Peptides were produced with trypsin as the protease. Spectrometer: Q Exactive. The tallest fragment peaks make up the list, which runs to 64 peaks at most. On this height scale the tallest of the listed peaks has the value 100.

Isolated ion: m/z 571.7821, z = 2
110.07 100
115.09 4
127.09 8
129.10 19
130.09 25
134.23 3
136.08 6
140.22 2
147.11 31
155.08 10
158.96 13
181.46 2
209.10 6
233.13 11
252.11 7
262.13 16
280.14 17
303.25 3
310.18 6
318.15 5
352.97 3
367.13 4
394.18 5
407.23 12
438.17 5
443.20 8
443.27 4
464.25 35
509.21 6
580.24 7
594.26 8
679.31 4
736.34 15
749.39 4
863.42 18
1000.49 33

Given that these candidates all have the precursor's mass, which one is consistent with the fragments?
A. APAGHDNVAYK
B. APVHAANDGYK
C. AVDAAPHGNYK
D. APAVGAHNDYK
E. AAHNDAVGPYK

AAHNDAVGPYK, option E. Matching the b and y ions to the spectrum gives 2 for A, 2 for B, 2 for C, 2 for D and 13 for E.

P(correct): 99%
Matched peaks: 110.07 = immonium H, 115.09 = a(2), 127.09 = internal-GP-CO, 129.10 = y(1)-H2O, 130.09 = y(1)-NH3, 136.08 = immonium Y, 147.11 = y(1), 155.08 = internal-GP, 209.10 = internal-AH, 252.11 = internal-HN, 262.13 = b(3)-H2O, 280.14 = b(3), 310.18 = y(2), 318.15 = internal-GPY, 367.13 = internal-HND, 394.18 = b(4), 407.23 = y(3), 438.17 = internal-AHND, 464.25 = y(4), 509.21 = b(5), 580.24 = b(6), 679.31 = b(7), 736.34 = b(8), 749.39 = y(7), 863.42 = y(8), 1000.49 = y(9)